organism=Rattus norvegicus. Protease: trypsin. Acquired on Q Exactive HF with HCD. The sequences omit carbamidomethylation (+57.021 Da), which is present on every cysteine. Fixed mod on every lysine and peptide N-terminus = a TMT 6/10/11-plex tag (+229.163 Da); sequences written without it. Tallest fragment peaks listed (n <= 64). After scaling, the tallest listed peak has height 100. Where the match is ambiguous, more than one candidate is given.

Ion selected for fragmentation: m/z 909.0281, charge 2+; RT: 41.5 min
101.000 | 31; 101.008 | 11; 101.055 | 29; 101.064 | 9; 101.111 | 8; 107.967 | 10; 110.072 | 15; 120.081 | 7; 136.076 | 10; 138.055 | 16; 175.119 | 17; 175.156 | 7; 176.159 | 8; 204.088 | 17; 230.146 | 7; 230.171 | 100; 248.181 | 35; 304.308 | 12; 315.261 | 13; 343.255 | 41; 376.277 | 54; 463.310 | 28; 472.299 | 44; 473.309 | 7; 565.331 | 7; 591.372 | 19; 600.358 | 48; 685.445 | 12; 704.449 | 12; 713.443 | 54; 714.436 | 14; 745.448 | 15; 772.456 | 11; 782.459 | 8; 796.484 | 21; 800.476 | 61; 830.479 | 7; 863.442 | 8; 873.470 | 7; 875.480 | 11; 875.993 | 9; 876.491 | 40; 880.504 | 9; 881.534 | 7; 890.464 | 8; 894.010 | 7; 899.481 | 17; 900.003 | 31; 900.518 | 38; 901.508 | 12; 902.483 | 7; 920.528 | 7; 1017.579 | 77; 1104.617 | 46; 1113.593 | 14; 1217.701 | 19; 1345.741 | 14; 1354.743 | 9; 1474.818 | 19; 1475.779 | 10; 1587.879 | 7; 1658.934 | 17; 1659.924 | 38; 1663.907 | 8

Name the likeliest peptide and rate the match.
LEQLSPSELQSK
Confidence: very high, 99%
Could also be: none found

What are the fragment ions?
[(376.28, "y1 +K"), (463.31, "y2 +S"), (591.37, "y3 +Q"), (704.45, "y4 +L"), (920.53, "y6 +SE"), (1017.58, "y7 +P"), (1104.62, "y8 +S"), (1217.70, "y9 +L"), (1345.74, "y10 +Q"), (1474.82, "y11 +E"), (343.26, "b1 +L"), (472.30, "b2 +E"), (600.36, "b3 +Q"), (713.44, "b4 +L"), (800.48, "b5 +S"), (1113.59, "b8 +PSE"), (1354.74, "b10 +LQ"), (782.46, "b5-H2O"), (880.50, "b6-NH3"), (315.26, "a1"), (685.45, "a4"), (900.52, "p-NH3++"), (230.17, "whole tag")]

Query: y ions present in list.
y1, y2, y3, y4, y6, y7, y8, y9, y10 and y11.

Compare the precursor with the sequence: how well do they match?
Computed m/z 909.0247, giving +3.8 ppm error.